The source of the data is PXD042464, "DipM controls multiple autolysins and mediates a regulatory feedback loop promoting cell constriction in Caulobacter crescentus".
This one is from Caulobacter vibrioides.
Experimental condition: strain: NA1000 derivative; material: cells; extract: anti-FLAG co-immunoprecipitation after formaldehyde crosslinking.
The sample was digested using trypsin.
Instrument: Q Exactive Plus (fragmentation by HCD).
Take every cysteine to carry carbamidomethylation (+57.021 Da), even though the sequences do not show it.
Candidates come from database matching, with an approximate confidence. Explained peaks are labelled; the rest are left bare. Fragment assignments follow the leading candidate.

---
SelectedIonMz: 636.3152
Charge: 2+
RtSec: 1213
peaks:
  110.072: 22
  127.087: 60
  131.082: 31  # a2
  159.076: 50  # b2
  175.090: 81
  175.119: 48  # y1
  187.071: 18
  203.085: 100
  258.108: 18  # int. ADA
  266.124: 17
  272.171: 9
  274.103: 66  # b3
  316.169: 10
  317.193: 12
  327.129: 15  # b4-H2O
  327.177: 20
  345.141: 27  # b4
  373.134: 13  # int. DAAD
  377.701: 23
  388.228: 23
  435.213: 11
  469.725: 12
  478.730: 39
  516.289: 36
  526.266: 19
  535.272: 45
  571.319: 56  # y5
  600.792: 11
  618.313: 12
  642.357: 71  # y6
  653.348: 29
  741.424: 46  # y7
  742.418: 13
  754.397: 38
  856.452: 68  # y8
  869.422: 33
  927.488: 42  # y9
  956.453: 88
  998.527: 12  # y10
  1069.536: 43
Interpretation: SADAADVAPAVER 99%
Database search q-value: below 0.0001
Protein: Tryptophan synthase alpha chain (trpA, B8H661)
Taxon: Caulobacter vibrioides